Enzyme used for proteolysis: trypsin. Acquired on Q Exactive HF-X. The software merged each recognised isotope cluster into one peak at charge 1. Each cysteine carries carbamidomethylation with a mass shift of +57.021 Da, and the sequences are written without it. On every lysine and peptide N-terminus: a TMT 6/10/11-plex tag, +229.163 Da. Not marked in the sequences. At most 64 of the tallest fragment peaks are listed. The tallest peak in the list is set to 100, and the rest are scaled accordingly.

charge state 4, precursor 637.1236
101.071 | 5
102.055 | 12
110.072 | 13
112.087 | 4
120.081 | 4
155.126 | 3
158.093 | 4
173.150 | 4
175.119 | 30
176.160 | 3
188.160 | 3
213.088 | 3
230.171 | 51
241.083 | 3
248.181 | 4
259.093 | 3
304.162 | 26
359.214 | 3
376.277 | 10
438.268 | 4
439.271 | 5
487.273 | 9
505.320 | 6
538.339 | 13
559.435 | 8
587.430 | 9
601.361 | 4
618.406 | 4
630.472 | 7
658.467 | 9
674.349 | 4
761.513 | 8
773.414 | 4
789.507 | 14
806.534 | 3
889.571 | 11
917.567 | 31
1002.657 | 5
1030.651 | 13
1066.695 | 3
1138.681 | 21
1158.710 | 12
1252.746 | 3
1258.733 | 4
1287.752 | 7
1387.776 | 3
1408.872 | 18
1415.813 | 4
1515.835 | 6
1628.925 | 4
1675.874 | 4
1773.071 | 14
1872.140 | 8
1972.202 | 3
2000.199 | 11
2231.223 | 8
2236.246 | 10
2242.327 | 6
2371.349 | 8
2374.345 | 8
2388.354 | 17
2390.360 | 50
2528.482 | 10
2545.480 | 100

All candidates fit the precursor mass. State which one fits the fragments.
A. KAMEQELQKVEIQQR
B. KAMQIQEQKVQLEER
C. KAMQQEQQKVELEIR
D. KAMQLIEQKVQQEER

B (KAMQIQEQKVQLEER). Totals of matched b and y ions: 5 for A, 21 for B, 7 for C and 11 for D.

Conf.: very high, 99%
Matched peaks: 175.119 = y1, 304.162 = y2, 674.349 = y5, 773.414 = y6, 1258.733 = y8, 1387.776 = y9, 1515.835 = y10, 1628.925 = y11, 587.430 = b1, 658.467 = b2, 789.507 = b3, 917.567 = b4, 1030.651 = b5, 1158.710 = b6, 1287.752 = b7, 1415.813 = b8, 1773.071 = b9, 1872.140 = b10, 2000.199 = b11, 2242.327 = b13, 2371.349 = b14, 158.093 = y1-17, 559.435 = a1, 630.472 = a2, 761.513 = a3, 889.571 = a4, 1002.657 = a5, 1972.202 = a11, 2545.480 = p, 101.071 = imm Q, 102.055 = imm E, 112.087 = imm R-17, 230.171 = whole tag